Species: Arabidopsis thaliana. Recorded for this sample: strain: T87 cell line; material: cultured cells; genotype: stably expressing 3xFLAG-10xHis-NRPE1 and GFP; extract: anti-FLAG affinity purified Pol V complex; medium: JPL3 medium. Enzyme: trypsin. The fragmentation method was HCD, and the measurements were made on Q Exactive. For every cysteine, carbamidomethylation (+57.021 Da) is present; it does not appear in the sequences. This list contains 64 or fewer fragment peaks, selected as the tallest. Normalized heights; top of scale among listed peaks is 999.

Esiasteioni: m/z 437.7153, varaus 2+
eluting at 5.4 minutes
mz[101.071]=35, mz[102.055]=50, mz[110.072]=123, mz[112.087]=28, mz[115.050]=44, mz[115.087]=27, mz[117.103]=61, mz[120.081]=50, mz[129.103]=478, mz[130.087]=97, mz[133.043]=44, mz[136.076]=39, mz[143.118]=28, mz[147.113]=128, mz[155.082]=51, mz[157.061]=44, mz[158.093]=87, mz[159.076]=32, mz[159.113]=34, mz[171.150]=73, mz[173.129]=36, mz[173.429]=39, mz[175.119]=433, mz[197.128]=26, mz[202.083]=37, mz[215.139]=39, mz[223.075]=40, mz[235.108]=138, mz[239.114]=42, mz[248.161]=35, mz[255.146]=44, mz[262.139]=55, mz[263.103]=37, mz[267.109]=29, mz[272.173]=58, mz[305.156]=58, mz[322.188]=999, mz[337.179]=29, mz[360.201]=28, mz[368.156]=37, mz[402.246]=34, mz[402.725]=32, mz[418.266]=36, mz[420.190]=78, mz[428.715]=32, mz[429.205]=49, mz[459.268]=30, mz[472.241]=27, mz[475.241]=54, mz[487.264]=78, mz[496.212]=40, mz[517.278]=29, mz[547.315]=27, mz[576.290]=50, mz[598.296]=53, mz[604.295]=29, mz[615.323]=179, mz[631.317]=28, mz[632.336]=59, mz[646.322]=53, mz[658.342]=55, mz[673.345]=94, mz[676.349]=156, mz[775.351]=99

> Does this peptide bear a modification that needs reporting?
No modification to report.

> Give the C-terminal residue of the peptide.
Arginine (R)

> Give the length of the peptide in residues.
7 amino acid residues.

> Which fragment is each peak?
175.119 y(1) +R, 272.173 y(2) +P, 487.264 y(4) +NT, 615.323 y(5) +Q, 775.351 y(6) +C, 158.093 y(1)-NH3, 255.146 y(2)-NH3, 598.296 y(5)-NH3, 429.205 parent-NH3^2, 101.071 imm(Q), 112.087 imm(R-NH3), 133.043 imm(C(cam))

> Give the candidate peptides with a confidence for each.
VCQNTPR - high, 95%

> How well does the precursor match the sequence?
Theory gives m/z 437.7136; the error is then +3.8 ppm.